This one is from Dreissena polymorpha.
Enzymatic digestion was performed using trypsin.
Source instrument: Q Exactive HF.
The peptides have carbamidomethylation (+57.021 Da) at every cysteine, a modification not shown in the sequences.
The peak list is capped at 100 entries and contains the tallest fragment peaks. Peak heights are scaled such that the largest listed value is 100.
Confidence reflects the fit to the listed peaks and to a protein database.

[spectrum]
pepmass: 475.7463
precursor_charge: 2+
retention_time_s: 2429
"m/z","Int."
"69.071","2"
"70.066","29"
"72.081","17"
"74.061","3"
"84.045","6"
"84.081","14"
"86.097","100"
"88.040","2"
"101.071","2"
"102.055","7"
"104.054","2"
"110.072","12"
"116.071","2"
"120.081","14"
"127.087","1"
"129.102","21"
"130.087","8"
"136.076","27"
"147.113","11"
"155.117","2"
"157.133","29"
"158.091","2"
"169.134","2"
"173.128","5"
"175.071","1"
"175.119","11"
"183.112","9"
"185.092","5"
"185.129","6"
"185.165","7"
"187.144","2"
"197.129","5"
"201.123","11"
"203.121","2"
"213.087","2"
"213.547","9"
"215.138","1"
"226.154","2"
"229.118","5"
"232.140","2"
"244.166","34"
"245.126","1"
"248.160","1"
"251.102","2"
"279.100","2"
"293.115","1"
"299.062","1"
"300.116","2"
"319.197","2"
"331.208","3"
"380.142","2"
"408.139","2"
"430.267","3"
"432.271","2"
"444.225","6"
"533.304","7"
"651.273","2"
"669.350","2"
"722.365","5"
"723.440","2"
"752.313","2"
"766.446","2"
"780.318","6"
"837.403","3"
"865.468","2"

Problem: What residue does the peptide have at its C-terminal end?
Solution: Residue: lysine (K).

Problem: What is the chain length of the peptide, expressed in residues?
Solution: Peptide length = 8 residues.

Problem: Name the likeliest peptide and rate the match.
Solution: LDYESVPK (probable)

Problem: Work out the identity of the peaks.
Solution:
* 147.113 = y1 +K
* 244.166 = y2 +P
* 430.267 = y4 +SV
* 722.365 = y6 +YE
* 837.403 = y7 +D
* 229.118 = b2 +LD
* 129.102 = y1-H2O
* 130.087 = y1-NH3
* 226.154 = y2-H2O
* 201.123 = a2
* 169.134 = int. VP-CO
* 197.129 = int. VP
* 251.102 = int. DY-CO
* 279.100 = int. DY
* 293.115 = int. YE
* 408.139 = int. DYE
* 70.066 = immonium P
* 72.081 = immonium V
* 84.045 = immonium E-H2O
* 84.081 = immonium K-NH3
* 86.097 = immonium L/I
* 88.040 = immonium D
* 102.055 = immonium E
* 136.076 = immonium Y

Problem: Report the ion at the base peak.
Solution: At m/z 86.097 the ion is immonium L/I, which denotes the immonium ion of leucine or isoleucine.

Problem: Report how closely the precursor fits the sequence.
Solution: The theoretical value, m/z 475.7451, yields a relative error of +2.5 ppm.

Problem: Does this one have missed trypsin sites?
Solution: It has none.